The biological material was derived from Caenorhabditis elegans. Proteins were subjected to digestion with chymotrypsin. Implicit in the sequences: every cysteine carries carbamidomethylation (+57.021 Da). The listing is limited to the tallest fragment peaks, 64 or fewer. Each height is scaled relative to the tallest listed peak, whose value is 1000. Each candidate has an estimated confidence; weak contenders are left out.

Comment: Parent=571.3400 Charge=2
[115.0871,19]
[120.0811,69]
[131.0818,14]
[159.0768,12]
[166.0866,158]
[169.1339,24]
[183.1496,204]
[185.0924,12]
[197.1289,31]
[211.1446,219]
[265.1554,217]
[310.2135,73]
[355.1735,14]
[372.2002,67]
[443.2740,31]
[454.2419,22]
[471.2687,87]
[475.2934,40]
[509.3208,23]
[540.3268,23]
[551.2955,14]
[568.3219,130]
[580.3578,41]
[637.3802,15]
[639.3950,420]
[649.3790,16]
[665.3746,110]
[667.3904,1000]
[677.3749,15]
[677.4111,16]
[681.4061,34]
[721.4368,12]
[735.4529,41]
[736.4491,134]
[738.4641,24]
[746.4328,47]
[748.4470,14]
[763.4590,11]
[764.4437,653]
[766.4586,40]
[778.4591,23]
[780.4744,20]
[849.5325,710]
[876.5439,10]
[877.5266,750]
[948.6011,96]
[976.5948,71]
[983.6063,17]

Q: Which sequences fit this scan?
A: SAGRVPVPIVF
Estimated confidence: 0.99
Other contenders: none in contention

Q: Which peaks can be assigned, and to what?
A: 120.0811 [imm F], 131.0818 [a2], 159.0768 [b2], 166.0866 [y1], 169.1339 [VP-CO internal], 183.1496 [PI-CO internal], 197.1289 [VP internal], 211.1446 [PI internal], 265.1554 [y2], 310.2135 [VPI internal], 355.1735 [b4-NH3], 372.2002 [b4], 443.2740 [a5], 454.2419 [b5-NH3], 471.2687 [b5], 475.2934 [y4], 540.3268 [a6], 551.2955 [b6-NH3], 568.3219 [b6], 639.3950 [a7], 649.3790 [b7-H2O], 667.3904 [b7], 736.4491 [a8], 746.4328 [b8-H2O], 764.4437 [b8], 849.5325 [a9], 877.5266 [b9], 948.6011 [a10], 976.5948 [b10], 983.6063 [y9]